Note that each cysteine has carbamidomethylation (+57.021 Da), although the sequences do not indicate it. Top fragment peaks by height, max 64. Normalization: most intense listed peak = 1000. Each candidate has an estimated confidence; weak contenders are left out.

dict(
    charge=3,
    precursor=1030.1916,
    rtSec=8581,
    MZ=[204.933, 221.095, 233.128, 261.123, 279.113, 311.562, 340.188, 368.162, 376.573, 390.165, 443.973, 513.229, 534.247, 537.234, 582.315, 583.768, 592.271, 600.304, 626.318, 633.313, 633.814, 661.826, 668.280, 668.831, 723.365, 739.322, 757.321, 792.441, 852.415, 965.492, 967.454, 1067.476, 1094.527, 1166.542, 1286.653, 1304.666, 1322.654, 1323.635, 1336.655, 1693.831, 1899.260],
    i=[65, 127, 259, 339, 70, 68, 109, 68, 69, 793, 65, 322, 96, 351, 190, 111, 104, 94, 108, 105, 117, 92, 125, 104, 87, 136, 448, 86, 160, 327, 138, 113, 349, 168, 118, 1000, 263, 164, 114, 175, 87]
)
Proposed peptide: IPQCPLENDVVALLGFPYASSGENTGIVK
Estimated confidence: low, 60%
Close rivals: nothing close
Precursor neutral mass: 3087.553 Da
Peak identities:
y13 2+ 661.826
b9 1067.476
b10 1166.542
y25-H2O 2+ 1286.653
y13 1322.654
b12 1336.655

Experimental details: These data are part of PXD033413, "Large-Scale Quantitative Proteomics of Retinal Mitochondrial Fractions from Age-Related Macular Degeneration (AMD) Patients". The specimen is from Homo sapiens. Sample conditions: material: retinal pigment epithelium, organelle-enriched fraction; clinical group: early AMD (Minnesota Grading System stage 2). Cleaved with trypsin. The data come from Orbitrap Fusion Lumos.